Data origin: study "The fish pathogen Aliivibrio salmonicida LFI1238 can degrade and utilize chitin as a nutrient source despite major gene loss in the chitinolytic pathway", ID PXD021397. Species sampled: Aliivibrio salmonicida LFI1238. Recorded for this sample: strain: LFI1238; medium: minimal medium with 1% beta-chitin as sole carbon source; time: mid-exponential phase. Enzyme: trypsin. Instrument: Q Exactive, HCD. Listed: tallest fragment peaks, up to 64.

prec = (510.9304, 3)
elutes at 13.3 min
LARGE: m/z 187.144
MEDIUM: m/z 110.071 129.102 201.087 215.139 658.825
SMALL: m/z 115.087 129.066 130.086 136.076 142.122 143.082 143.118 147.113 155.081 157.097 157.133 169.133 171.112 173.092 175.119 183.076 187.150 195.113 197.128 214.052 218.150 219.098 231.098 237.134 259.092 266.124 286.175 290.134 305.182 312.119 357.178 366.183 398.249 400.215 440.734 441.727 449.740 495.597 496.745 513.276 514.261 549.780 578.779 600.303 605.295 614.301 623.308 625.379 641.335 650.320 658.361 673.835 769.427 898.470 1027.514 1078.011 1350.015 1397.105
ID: TIAAVRDQKEEAEA (fairly high)
Theoretical neutral mass: 1529.7686 Da; Precursor mass error: +0.5 ppm; Share of listed intensity explained: 56%; Bond coverage: 4 of 13; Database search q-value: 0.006; From protein: Large ribosomal subunit protein uL10 (rplJ, B6ENR5)
Fragment assignments: 187.144 [a2]; 658.825 [y12^2]; 201.087 [y2-H2O]; 215.139 [b2]; 623.308 [y11^2]; 143.118 [internal AV-CO]; 614.301 [y11-H2O^2]; 115.087 [internal AA-CO]; 143.082 [internal AA]; 197.128 [b2-H2O]; 259.092 [internal EE]; 219.098 [y2]; 578.779 [y10-H2O^2]; 398.249 [internal AAVR]; 286.175 [b3]; 171.112 [internal AV]; 231.098 [internal EE-CO]; 290.134 [y3]